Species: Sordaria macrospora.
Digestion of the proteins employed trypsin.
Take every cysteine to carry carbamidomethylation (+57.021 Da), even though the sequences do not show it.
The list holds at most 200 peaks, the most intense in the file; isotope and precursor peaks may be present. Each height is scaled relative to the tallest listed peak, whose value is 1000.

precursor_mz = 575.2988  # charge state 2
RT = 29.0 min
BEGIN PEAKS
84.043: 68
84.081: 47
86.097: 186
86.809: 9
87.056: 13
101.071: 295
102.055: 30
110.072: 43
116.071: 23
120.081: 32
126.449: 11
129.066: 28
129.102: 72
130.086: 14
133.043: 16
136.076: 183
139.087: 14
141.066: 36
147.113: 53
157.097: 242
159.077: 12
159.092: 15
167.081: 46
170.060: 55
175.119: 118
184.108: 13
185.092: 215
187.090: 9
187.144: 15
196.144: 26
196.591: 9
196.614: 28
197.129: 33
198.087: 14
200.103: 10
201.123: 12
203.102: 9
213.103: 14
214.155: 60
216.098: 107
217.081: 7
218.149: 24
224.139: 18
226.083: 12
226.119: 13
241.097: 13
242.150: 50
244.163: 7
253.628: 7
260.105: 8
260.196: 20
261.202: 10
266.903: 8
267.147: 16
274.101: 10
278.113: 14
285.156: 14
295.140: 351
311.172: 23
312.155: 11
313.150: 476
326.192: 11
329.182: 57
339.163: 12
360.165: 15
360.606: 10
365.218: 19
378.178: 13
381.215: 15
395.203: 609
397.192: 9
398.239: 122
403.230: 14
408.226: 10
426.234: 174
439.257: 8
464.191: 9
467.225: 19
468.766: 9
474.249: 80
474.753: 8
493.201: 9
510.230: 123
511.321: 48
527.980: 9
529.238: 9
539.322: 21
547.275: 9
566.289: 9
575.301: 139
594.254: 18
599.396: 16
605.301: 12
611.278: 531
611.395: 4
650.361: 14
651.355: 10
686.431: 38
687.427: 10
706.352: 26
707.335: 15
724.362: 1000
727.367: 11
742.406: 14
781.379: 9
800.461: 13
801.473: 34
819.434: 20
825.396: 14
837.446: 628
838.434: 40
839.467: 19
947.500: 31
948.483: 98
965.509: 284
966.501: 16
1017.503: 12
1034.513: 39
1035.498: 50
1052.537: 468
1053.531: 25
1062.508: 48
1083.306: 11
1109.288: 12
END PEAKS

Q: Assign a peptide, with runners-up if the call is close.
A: PSQILTDGYR (confidence 99%)

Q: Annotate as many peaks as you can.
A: 84.043: immonium Q-NH3, 86.097: immonium L/I, 101.071: immonium Q, 136.076: immonium Y, 157.097: a2, 167.081: b2-H2O, 175.119: y1, 185.092: b2, 198.087: internal SQ-H2O, 214.155: internal QI-CO, 216.098: internal SQ, 217.081: internal TD, 242.150: internal QI, 274.101: internal TDG, 285.156: a3, 295.140: b3-H2O, 311.172: internal SQI-H2O, 313.150: b3, 329.182: internal SQI, 378.178: y3-NH3, 395.203: y3, 398.239: a4, 408.226: b4-H2O, 426.234: b4, 474.249: y8-H2O²⁺, 474.753: y8-H2O²⁺ isotope, 493.201: y4-NH3, 510.230: y4, 511.321: a5, 539.322: b5, 566.289: precursor-H2O²⁺, 575.301: precursor²⁺, 594.254: y5-NH3, 611.278: y5, 706.352: y6-H2O, 707.335: y6-NH3, 724.362: y6, 819.434: y7-H2O, 837.446: y7, 947.500: y8-H2O, 948.483: y8-NH3, 965.509: y8, 1052.537: y9

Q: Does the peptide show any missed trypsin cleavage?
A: Zero.